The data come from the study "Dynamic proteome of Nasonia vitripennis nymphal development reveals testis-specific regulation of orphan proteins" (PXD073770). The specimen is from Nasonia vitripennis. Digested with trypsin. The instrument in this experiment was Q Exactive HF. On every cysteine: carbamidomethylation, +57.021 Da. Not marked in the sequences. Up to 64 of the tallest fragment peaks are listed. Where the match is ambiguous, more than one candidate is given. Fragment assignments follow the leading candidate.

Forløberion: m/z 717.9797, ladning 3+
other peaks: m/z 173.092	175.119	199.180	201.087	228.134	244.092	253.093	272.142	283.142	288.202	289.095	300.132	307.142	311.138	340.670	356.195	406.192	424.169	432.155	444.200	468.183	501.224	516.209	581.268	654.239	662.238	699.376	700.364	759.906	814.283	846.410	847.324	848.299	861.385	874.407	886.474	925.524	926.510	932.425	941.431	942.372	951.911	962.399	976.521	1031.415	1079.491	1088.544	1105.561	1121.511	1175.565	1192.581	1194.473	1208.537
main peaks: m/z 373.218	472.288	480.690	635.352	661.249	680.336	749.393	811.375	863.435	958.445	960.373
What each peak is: y2 +CK at 307.14 | y3 +H at 444.20 | y4 +G at 501.22 | y5 +C at 661.25 | y6 +W at 847.32 | y6^2 at 424.17 | y7 +P[Oxidation] at 960.37 | y7^2 at 480.69 | y8 +A at 1031.42 | y8^2 at 516.21 | y9 +Y at 1194.47 | b2 +HD at 253.09 | b4 +NT at 468.18 | b5 +L at 581.27 | b6 +V at 680.34 | b6^2 at 340.67 | b7 +M at 811.38 | b7^2 at 406.19 | b8 +F at 958.45 | b9 +Y at 1121.51 | b8-NH3 at 941.43 | int FY-CO at 283.14 | int P[Oxidation]W at 300.13 | int FY at 311.14 | int P[Oxidation]WCGH at 654.24
Assignment: HDNTLVMFYAP[Oxidation]WCGHCK - 0.70 / HDNTLVMFYAPW[Oxidation]CGHCK - 0.25
From protein: Protein disulfide-isomerase (A0A7M7G183); Residues: 41-57; Taxon: Nasonia vitripennis; Observed mass: 2150.917 Da
Probably co-isolated: AEACCQQLSELNNYVPTR (3+, m/z 718.33): y1 at 175.12 | b2 at 201.09 | y3 at 373.22 | b4 at 432.16 | y4 at 472.29 | y5 at 635.35 | y6 at 749.39 | b7 at 848.30 | y7 at 863.44 | y8 at 976.52 | y9 at 1105.56